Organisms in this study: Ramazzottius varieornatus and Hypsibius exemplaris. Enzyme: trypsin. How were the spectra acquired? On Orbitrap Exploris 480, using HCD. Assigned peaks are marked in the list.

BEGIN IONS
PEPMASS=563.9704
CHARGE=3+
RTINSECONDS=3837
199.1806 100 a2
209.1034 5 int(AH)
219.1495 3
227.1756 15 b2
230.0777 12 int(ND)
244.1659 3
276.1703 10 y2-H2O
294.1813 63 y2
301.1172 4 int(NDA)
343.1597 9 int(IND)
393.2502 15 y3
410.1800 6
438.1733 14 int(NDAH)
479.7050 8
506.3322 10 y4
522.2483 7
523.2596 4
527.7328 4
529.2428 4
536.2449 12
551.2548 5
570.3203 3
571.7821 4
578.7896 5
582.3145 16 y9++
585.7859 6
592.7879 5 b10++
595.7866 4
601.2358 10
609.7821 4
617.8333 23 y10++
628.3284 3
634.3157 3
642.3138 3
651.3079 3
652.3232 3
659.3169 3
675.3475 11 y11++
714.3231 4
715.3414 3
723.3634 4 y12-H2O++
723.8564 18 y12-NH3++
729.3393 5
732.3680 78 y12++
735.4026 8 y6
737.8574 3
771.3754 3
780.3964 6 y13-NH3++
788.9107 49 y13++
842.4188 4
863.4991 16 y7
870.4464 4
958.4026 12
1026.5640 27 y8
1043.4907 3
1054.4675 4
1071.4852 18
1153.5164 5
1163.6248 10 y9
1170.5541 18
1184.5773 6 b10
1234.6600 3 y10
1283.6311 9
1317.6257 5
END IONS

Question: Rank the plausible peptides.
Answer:
- IINDAHYKNDIVFK, very high

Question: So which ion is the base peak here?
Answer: The ion a2 accounts for m/z 199.1806: the first 2 residues (II), charge 1+, minus CO.